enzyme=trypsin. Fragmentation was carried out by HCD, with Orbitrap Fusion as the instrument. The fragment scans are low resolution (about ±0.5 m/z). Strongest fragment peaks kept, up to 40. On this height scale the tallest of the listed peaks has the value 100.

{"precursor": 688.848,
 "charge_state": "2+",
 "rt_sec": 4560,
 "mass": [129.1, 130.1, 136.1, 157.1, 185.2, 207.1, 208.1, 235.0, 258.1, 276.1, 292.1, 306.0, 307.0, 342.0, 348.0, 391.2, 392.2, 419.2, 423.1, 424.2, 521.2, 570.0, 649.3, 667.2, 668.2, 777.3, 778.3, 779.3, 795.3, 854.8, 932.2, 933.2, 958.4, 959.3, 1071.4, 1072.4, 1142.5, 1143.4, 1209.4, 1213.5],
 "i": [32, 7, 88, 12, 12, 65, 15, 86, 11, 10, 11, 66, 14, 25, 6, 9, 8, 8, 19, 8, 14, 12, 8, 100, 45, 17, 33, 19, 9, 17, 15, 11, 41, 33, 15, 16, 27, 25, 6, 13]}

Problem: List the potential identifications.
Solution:
- YAALYQPFFEK (prob. 0.99)

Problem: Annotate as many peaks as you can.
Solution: 129.1 is y1-H2O; 207.1 is a2; 235.0 is b2; 258.1 is y2-H2O; 276.1 is y2; 306.0 is b3; 391.2 is a4; 419.2 is b4; 423.1 is y3; 570.0 is y4; 667.2 is y5; 668.2 is y5 13C; 777.3 is y6-H2O; 778.3 is y6-NH3; 779.3 is y6-NH3 13C; 795.3 is y6; 958.4 is y7; 1071.4 is y8; 1142.5 is y9; 1143.4 is y9 13C; 1213.5 is y10

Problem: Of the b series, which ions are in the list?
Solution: b2, b3 and b4.

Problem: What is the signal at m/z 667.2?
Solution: The m/z 667.2 peak is y5, meaning the last 5 residues (PFFEK), charge 1+.

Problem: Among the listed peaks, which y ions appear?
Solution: y2, y3, y4, y5, y6, y7, y8, y9 and y10.